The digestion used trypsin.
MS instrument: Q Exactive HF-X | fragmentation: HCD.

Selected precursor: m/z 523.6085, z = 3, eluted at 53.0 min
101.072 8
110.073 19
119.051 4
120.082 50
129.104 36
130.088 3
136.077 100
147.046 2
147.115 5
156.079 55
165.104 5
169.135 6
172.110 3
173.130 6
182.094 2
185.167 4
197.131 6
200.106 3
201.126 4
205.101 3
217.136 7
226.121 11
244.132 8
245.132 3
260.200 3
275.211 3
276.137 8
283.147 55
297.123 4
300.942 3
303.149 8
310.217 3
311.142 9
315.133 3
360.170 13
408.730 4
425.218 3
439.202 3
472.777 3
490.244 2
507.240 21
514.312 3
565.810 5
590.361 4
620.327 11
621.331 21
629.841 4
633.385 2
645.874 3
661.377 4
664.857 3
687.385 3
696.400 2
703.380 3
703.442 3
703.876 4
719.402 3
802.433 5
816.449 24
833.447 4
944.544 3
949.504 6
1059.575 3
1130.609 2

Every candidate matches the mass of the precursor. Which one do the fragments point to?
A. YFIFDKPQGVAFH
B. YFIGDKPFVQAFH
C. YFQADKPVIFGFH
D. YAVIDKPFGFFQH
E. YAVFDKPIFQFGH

The answer is C.

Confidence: secure
Fragment annotation:
136.077,Imm-Y
156.079,y1
283.147,a2
120.082,Imm-F
816.449,y7
621.331,y11-NH3++
507.240,y4
110.073,Imm-H
360.170,y3
620.327,y5
311.142,b2
101.072,Imm-Q
303.149,y2
276.137,int. FQ
244.132,int. DK
197.131,int. PV
169.135,int. PV-CO
565.810,y10++
661.377,int. PVIFGF
629.841,y11++
408.730,y7++
703.876,y12++ 13C
200.106,int. QA
719.402,y6
472.777,y8++
310.217,int. PVI
439.202,b3
1059.575,y9
315.133,int. QAD
172.110,int. QA-CO
944.544,y8
703.380,y12++
514.312,int. PVIFG
205.101,int. FG
1130.609,y10